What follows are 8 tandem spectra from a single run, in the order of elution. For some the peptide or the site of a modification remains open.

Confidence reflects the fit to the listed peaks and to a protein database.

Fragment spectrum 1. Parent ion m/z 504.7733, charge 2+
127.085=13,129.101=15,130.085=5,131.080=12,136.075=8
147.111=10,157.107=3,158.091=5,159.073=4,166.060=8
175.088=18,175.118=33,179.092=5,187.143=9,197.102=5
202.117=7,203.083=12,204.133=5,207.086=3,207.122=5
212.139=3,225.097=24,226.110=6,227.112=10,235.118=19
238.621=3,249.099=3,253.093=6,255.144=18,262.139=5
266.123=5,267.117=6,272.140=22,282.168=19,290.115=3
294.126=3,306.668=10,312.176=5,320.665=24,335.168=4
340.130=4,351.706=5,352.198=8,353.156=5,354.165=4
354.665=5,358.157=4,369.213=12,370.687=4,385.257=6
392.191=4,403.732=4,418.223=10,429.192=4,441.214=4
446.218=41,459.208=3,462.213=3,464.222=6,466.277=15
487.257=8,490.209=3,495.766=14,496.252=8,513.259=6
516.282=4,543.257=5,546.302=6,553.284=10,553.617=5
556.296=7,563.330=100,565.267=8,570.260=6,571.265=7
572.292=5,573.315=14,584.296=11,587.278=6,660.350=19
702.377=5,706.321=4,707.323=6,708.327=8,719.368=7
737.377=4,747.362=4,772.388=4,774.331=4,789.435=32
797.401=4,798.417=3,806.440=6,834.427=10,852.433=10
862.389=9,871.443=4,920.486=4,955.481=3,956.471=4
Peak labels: 175.118 y1, 466.277 y4, 563.330 y5, 282.168 y5++, 403.732 y7++, 203.083 b2, 290.115 b3, 446.218 b4, 272.140 b5++, 320.665 b6++, 737.377 b7, 834.427 b8, 157.107 y1-H2O, 158.091 y1-NH3, 255.144 y2-NH3, 352.198 y3-NH3, 546.302 y5-NH3, 351.706 y6-NH3++, 789.435 y7-NH3, 920.486 y8-NH3, 429.192 b4-NH3, 719.368 b7-H2O, 175.088 a2, 418.223 a4, 495.766 prec-H2O++, 496.252 prec-NH3++
Suggested sequence: AMSRPPPPR
Reliability: secure, 99%
Modified residues: none; Chemical formula: C43H73N15O11S; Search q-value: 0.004; Species: Mus musculus; Specificity: one end was not made by the enzyme

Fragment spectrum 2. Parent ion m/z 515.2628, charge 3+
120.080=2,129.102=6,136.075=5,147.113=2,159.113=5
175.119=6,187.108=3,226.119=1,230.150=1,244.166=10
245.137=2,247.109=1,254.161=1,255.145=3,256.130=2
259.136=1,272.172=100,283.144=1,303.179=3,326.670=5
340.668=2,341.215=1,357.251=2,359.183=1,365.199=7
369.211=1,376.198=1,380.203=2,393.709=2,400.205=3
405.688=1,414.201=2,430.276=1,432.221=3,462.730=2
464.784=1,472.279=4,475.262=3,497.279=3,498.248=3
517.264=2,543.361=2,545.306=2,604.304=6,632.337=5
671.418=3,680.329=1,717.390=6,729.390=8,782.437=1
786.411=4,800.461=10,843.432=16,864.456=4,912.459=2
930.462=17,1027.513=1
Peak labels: 175.119 y1, 376.198 y3, 475.262 y4, 604.304 y5, 717.390 y6, 864.456 y7, 1027.513 y8, 380.203 b3, 517.264 b4, 259.136 b4++, 680.329 b5, 340.668 b5++, 414.201 b6++, 405.688 b6-NH3++, 120.080 Imm-F, 136.075 Imm-Y
Suggested sequence: HGK(+57.02)HYFIEVNSR
Reliability: uncertain, 60%
Other possibilities: (+57.02)-HGKHYFIEVNSR - outside chance, 5%; H(+57.02)GKHYFIEVNSR - outside chance, 5%
Positional isomers that this scan does not fully resolve.

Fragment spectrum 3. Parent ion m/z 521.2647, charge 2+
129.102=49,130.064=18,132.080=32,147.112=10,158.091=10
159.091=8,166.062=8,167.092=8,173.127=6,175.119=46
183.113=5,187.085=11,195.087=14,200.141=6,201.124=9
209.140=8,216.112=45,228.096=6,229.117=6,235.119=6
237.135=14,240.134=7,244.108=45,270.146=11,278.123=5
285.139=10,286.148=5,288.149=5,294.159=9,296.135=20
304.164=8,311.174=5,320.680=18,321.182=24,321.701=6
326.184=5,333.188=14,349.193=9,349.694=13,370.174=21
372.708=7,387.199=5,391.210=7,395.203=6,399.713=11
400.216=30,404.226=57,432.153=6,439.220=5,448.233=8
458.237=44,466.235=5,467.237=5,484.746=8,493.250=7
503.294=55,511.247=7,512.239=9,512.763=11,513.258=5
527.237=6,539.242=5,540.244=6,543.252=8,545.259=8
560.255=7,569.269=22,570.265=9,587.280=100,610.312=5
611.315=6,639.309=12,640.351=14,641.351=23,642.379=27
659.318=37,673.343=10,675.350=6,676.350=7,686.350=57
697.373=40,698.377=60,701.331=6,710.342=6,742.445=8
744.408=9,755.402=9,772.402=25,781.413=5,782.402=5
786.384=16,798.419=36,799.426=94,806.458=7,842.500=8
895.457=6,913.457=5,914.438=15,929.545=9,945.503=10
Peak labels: 175.119 y1, 333.188 y3, 404.226 y4, 503.294 y5, 640.351 y6, 320.680 y6++, 697.373 y7, 349.193 y7++, 798.419 y8, 399.713 y8++, 244.108 b2, 158.091 y1-NH3, 387.199 y4-NH3, 216.112 a2, 278.123 int. TGH-H2O, 294.159 int. GHV, 296.135 int. TGH, 395.203 int. TGHV, 159.091 Imm-W
Suggested sequence: GWTGHVAGTR
Reliability: secure, 99%
Modified residues: none; Chemical formula: C45H68N16O13; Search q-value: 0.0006; Species: Mus musculus; Specificity: one end was not made by the enzyme

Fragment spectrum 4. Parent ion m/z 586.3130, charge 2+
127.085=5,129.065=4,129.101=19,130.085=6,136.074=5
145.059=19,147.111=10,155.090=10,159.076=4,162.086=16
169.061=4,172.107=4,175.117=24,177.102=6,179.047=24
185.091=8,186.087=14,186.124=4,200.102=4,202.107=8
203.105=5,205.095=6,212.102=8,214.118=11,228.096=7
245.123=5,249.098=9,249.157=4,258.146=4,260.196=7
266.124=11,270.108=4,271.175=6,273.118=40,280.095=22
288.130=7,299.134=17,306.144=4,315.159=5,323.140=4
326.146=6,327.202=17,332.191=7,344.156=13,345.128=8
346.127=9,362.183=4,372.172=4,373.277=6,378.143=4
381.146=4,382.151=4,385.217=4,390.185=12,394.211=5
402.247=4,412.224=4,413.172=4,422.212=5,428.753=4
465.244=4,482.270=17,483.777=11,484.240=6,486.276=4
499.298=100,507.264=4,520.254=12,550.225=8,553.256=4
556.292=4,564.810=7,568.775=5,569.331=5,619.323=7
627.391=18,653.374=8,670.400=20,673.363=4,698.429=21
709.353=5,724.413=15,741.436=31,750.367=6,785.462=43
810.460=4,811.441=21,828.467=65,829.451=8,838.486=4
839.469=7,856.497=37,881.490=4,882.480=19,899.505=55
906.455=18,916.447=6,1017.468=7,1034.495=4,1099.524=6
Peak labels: 175.117 y1, 402.247 y3, 499.298 y4, 670.400 y5, 741.436 y6, 828.467 y7, 899.505 y8, 145.059 b2, 273.118 b3, 344.156 b4, 271.175 y2-NH3, 385.217 y3-NH3, 482.270 y4-NH3, 653.374 y5-NH3, 724.413 y6-NH3, 810.460 y7-H2O, 811.441 y7-NH3, 881.490 y8-H2O, 882.480 y8-NH3, 326.146 b4-H2O, 413.172 b5-H2O, 245.123 a3, 159.076 int. AS, 172.107 int. QA-CO, 186.087 int. GQ, 200.102 int. QA, 212.102 int. PN
Suggested sequence: SGQASAK(+43.01)PNLR
Reliability: probable, 90%
Modified residues: carbamylation on K7; Chemical formula: C47H82N18O17; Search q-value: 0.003; Species: Mus musculus

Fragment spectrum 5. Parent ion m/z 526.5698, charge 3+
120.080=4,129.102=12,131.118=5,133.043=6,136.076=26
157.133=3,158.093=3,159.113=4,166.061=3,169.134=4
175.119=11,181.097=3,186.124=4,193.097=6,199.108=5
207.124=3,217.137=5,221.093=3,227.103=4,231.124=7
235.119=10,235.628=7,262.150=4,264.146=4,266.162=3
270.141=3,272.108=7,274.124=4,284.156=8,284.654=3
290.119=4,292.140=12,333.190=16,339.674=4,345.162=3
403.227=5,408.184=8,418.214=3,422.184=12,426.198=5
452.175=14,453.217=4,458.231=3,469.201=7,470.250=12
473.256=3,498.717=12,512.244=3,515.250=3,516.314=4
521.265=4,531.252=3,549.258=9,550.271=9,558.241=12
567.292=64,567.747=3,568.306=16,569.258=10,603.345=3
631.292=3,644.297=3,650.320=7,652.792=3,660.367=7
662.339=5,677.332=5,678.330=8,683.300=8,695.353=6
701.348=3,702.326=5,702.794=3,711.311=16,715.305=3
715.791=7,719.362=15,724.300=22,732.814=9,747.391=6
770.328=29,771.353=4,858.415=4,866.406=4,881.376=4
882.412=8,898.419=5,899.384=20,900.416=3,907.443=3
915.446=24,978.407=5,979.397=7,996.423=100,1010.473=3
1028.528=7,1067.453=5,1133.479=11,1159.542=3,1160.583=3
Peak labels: 175.119 y1, 262.150 y2, 422.184 y3, 569.258 y4, 683.300 y5, 770.328 y6, 899.384 y7, 996.423 y8, 498.717 y8++, 1133.479 y9, 652.792 y10++, 732.814 y11++, 274.124 b2, 158.093 y1-NH3, 881.376 y7-H2O, 978.407 y8-H2O, 979.397 y8-NH3, 558.241 y9-H2O++, 724.300 y11-NH3++, 469.201 int. C(+57.02)K(+43.01)H, 120.080 Imm-F, 133.043 Imm-C(cam)
Suggested sequence: IC(+57.02)K(+43.01)HPESNFC(+57.02)SR
Reliability: favoured, 80%
Other possibilities: (+43.01)-IC(+57.02)KHPESNFC(+57.02)SR - outside chance, 5%
Positional isomers that this scan does not fully resolve.
Species: Mus musculus

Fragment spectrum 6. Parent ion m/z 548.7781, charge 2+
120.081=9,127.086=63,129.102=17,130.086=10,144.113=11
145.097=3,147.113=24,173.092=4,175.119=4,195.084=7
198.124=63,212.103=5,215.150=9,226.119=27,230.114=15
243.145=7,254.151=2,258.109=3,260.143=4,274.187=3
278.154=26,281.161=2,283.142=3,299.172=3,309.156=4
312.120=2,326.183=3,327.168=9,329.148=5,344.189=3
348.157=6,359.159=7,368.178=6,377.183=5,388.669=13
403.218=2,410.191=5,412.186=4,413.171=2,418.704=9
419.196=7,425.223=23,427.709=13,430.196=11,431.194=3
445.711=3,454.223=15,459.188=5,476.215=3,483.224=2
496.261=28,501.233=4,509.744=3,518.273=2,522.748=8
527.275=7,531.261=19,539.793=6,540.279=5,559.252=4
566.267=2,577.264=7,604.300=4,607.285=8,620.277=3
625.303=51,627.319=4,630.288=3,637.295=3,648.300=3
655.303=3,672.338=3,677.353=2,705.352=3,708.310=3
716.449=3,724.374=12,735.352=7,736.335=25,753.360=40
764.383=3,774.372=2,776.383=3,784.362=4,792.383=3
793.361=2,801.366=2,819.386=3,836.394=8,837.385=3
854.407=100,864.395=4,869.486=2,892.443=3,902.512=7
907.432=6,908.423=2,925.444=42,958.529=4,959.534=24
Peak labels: 147.113 y1, 278.154 y2, 425.223 y3, 496.261 y4, 625.303 y5, 753.360 y6, 377.183 y6++, 854.407 y7, 427.709 y7++, 925.444 y8, 243.145 b2, 344.189 b3, 672.338 b6, 129.102 y1-H2O, 130.086 y1-NH3, 260.143 y2-H2O, 607.285 y5-H2O, 735.352 y6-H2O, 736.335 y6-NH3, 368.178 y6-H2O++, 836.394 y7-H2O, 837.385 y7-NH3, 418.704 y7-H2O++, 419.196 y7-NH3++, 907.432 y8-H2O, 908.423 y8-NH3, 454.223 y8-H2O++, 226.119 b2-NH3, 326.183 b3-H2O, 327.168 b3-NH3, 655.303 b6-NH3, 144.113 a1, 215.150 a2, 145.097 int. AT-CO, 173.092 int. AT, 212.103 int. TQ-H2O, 230.114 int. TQ, 258.109 int. QE, 329.148 int. QEA, 348.157 int. EAF, 359.159 int. TQE, 430.196 int. ATQE, 476.215 int. QEAF, 120.081 Imm-F
Suggested sequence: K(+43.01)ATQEAFMK
Reliability: probable, 90%
Modified residues: carbamylation on K1; Chemical formula: C47H77N13O15S; Species: Mus musculus

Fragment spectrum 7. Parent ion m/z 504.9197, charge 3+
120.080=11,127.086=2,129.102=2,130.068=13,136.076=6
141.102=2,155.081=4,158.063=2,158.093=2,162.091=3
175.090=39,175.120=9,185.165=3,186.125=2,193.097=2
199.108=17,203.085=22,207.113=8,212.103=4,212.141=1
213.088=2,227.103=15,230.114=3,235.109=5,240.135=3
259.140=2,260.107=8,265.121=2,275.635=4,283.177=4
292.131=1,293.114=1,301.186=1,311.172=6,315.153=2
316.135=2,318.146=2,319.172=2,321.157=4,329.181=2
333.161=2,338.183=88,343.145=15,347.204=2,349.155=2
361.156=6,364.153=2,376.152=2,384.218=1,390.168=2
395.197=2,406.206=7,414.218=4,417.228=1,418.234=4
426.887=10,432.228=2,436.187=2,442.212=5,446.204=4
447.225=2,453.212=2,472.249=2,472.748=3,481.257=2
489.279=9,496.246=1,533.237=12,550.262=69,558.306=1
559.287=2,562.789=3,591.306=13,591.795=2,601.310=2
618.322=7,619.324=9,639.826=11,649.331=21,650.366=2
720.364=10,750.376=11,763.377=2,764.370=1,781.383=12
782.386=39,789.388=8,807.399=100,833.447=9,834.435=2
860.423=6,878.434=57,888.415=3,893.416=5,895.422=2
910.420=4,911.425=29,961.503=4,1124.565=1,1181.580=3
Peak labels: 175.120 y1, 319.172 y3, 406.206 y4, 720.364 y6, 833.447 y7, 417.228 y7++, 961.503 y8, 481.257 y8++, 1124.565 y9, 562.789 y9++, 1181.580 y10, 591.306 y10++, 639.826 y11++, 426.887 y11+++, 235.109 b2, 158.093 y1-NH3, 472.249 y8-H2O++, 472.748 y8-NH3++, 207.113 a2, 120.080 Imm-F, 136.076 Imm-Y
Suggested sequence: FSPGYQIEK(+57.02)SSGR
Reliability: uncertain, 40%

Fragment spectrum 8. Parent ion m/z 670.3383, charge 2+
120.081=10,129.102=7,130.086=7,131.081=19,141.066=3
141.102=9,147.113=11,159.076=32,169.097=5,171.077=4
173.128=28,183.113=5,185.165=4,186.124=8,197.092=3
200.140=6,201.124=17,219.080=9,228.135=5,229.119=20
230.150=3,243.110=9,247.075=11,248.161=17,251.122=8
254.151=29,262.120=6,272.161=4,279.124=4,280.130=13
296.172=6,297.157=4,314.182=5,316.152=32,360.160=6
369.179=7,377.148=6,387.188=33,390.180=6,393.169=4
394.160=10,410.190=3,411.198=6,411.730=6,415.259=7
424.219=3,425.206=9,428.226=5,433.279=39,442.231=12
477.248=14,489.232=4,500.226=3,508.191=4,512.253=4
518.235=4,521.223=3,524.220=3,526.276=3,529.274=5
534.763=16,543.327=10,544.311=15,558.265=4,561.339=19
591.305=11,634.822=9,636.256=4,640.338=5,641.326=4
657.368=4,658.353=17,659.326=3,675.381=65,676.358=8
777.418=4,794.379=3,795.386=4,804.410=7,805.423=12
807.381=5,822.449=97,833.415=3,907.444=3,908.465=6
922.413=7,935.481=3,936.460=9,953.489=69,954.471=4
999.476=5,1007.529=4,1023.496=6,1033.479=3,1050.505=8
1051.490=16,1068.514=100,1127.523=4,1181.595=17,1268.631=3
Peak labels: 147.113 y1, 248.161 y2, 433.279 y3, 561.339 y4, 675.381 y5, 822.449 y6, 411.730 y6++, 953.489 y7, 477.248 y7++, 1068.514 y8, 534.763 y8++, 1181.595 y9, 591.305 y9++, 1268.631 y10, 634.822 y10++, 159.076 b2, 272.161 b3, 387.188 b4, 518.235 b5, 129.102 y1-H2O, 130.086 y1-NH3, 230.150 y2-H2O, 543.327 y4-H2O, 544.311 y4-NH3, 657.368 y5-H2O, 658.353 y5-NH3, 805.423 y6-NH3, 935.481 y7-H2O, 936.460 y7-NH3, 1050.505 y8-H2O, 1051.490 y8-NH3, 141.066 b2-H2O, 254.151 b3-H2O, 369.179 b4-H2O, 131.081 a2, 173.128 int. SL-CO, 183.113 int. SL-H2O, 201.124 int. SL, 219.080 int. DM-CO, 229.119 int. LD, 243.110 int. NQ, 247.075 int. DM, 262.120 int. FN, 314.182 int. QK(+57.02), 316.152 int. SLD, 360.160 int. LDM, 390.180 int. FNQ, 428.226 int. NQK(+57.02), 508.191 int. DMFN, 529.274 int. NQK(+57.02)T, 120.081 Imm-F
Suggested sequence: ASLDMFNQK(+57.02)TK
Reliability: probable, 90%
Modified residues: carbamidomethylation on K9; Chemical formula: C57H94N16O19S; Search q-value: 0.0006; Species: Mus musculus

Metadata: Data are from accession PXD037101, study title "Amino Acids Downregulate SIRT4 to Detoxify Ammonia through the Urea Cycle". Organism of origin: Mus musculus. The study asks how amino acids regulate ammonia removal and shows that SIRT4 removes lysine carbamylation from ornithine transcarbamylase (OTC K307) to inactivate it. These two runs are carbamyl-lysine-enriched peptide analyses of mouse liver, used to screen for carbamylated proteins. Recorded for this sample: material: liver; extract: carbamyl-lysine peptide immunoenrichment. Digestion enzyme: trypsin. Mass spectrometer: Orbitrap Fusion Lumos. Fragmentation method: HCD.